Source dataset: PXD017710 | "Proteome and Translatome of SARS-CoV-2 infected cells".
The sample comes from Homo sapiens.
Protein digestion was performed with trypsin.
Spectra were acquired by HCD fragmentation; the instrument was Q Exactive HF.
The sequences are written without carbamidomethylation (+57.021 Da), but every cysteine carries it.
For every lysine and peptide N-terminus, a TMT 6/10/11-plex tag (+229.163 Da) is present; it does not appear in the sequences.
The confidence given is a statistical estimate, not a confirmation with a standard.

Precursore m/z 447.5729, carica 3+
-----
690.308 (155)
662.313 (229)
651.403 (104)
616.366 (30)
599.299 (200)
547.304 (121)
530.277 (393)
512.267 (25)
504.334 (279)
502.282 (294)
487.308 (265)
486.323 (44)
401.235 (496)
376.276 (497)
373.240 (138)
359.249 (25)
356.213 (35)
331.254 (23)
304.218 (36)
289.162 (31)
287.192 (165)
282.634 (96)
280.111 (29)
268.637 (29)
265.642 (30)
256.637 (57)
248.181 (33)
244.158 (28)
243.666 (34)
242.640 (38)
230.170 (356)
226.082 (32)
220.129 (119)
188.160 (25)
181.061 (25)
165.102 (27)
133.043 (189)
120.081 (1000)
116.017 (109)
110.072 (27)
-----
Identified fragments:
376.276 → y1
504.334 → y2
651.403 → y3
287.192 → b1
401.235 → b2
530.277 → b3
690.308 → b4
359.249 → y1-NH3
486.323 → y2-H2O
487.308 → y2-NH3
244.158 → y2-NH3 2+
512.267 → b3-H2O
373.240 → a2
502.282 → a3
662.313 → a4
120.081 → imm. F
133.043 → imm. C(cam)
230.170 → whole tag
Top hit: GNECFQK
Estimated probability: 99%
PTMs: only the fixed ones | Elemental formula: C52[13C]8H95N13[15N]2O17S | Calculated monoisotopic mass: 1339.6960 Da | Precursor mass error: +0.6 ppm | Share of listed intensity explained: 80% | Cleavages seen: 6 of 6 | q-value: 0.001 | Order not shown by the fragments: none